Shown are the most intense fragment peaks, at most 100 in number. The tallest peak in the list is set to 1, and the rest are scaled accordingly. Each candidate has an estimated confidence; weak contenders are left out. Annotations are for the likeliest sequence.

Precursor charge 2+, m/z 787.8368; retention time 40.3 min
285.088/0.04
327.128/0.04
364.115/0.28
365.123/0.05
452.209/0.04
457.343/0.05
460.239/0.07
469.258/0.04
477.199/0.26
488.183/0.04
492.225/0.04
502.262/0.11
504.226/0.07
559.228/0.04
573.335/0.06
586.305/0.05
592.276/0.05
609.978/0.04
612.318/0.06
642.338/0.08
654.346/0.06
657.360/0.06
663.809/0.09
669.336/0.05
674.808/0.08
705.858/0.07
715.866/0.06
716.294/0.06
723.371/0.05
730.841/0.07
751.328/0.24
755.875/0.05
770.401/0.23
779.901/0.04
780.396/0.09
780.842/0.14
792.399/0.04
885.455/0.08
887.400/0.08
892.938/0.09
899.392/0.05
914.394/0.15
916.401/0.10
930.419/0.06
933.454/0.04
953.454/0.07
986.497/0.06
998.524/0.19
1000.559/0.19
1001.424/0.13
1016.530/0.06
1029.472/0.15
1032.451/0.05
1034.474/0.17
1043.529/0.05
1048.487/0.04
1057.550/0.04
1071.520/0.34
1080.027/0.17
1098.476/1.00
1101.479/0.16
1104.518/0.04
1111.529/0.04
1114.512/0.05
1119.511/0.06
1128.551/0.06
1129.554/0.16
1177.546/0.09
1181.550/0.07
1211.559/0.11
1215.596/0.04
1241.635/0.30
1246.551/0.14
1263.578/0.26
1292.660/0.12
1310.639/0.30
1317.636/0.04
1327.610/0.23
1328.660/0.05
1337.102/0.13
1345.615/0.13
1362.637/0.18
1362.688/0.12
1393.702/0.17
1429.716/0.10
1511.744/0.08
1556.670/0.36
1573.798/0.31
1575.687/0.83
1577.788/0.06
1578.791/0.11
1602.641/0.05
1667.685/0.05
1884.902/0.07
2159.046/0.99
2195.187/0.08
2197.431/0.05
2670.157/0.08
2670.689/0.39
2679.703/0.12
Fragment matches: y7 at 751.328, y8 at 914.394, y9 at 1001.424, y10 at 1098.476, y11 at 1211.559, b3 at 364.115, b4 at 477.199, y10-CH4SO at 1034.474
What it could be:
  M(+15.99)SELPSYGEM(+15.99)AAEK: 0.90
Calculated mass: 1573.6640 Da
Error: -3.2 ppm
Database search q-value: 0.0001
Residues the ladder does not order: M1-E3, G8-K14

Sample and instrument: Sample source (organism): Homo sapiens. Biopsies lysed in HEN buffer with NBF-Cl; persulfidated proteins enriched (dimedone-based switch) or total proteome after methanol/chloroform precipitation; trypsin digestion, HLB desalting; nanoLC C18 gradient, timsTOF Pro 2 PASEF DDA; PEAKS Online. Experimental condition: material: esophageal biopsy. Digested with trypsin. For these measurements the instrument was timsTOF Pro 2.